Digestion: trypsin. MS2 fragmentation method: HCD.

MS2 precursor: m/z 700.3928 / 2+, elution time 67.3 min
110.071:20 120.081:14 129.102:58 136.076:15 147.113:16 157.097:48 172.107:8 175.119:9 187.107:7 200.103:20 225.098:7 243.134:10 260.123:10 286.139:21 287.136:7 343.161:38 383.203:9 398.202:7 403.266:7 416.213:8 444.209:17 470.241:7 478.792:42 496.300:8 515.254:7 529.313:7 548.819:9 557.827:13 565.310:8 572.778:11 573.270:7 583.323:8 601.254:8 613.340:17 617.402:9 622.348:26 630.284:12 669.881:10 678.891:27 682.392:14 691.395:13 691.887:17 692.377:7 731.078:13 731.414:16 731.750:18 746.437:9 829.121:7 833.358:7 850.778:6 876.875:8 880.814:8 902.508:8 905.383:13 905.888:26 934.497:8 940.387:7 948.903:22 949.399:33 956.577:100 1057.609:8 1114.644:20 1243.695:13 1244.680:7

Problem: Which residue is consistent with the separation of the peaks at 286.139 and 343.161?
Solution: The gap amounts to 57.022; the matching residue is glycine (G) at residue mass 57.021.

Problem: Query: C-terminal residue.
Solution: Lysine (K).

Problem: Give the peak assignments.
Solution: 147.11 is y1+ +K | 403.27 is y3+ +QK | 617.40 is y5+ +TI | 746.44 is y6+ +E | 956.58 is y8+ +PL | 478.79 is y8++ | 529.31 is y9++ +T | 1114.64 is y10+ +G | 557.83 is y10++ | 1243.70 is y11+ +E | 622.35 is y11++ | 157.10 is b1+ +[Carbamyl]-I | 286.14 is b2+ +E | 343.16 is b3+ +G | 444.21 is b4+ +T | 548.82 is y10-H2O++ | 613.34 is y11-H2O++ | 129.10 is a1+ | 416.21 is a4+ | 691.89 is p-NH3++ | 243.13 is internal-LE

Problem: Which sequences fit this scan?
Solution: [Carbamyl]-IEGTPLETIQKK [very high, 99%]

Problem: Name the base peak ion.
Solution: The identity of the m/z 956.577 peak is y8+: the last 8 residues (PLETIQKK), charge 1+.

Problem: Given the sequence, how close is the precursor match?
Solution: Theory gives m/z 700.3932; the error is then -0.6 ppm.

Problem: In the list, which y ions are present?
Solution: y1, y3, y5, y6, y8, y9, y10 and y11.